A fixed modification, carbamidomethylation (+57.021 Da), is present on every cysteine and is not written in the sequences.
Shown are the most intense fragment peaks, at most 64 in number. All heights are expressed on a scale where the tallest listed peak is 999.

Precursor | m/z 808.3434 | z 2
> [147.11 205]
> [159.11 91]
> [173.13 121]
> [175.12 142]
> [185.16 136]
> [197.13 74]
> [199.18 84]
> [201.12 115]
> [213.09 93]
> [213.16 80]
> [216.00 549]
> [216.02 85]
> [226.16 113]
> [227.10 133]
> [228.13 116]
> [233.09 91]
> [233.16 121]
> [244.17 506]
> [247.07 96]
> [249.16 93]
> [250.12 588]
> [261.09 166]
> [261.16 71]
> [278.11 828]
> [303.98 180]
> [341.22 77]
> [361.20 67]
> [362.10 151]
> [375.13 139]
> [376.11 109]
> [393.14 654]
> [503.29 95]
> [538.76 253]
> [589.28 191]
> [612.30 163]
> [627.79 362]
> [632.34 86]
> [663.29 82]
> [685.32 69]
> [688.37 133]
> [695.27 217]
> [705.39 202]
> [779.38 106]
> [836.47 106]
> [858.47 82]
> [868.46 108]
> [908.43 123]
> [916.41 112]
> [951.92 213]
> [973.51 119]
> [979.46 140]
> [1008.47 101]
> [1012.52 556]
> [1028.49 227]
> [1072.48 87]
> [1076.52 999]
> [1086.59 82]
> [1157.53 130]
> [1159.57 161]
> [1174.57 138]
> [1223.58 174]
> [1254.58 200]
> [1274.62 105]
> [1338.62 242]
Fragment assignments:
y2	244.17
y10^2	627.79
y8	1028.49
y1	147.11
y6	705.39
y10	1254.58
b3	362.10
y6-NH3	688.37
y9	1157.53
y2-H2O	226.16
y7	868.46
b2	247.07
Peptide: MDDPECYFNSLPK
Confidence in the match: 0.99
Mass error: +1.7 ppm | Intensity explained: 20% | Backbone bonds with an ion: 8 of 12 | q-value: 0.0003 | Measured neutral mass: 1614.672 Da
Likely co-fragmented peptide: NYDFPAEM(ox)TGLWR (2+, m/z 808.37): y1 175.12, b2 278.11, y2 361.20, b3 393.14, y7 908.43, y8 979.46, y9 1076.52, y10 1223.58, y11 1338.62

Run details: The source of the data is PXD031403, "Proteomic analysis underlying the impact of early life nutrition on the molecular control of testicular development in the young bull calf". The sample was prepared from Bos taurus. Recorded for this sample: material: testes parenchyma. Peptides were produced with trypsin as the protease. Acquisition details: instrument Q Exactive, fragmentation HCD.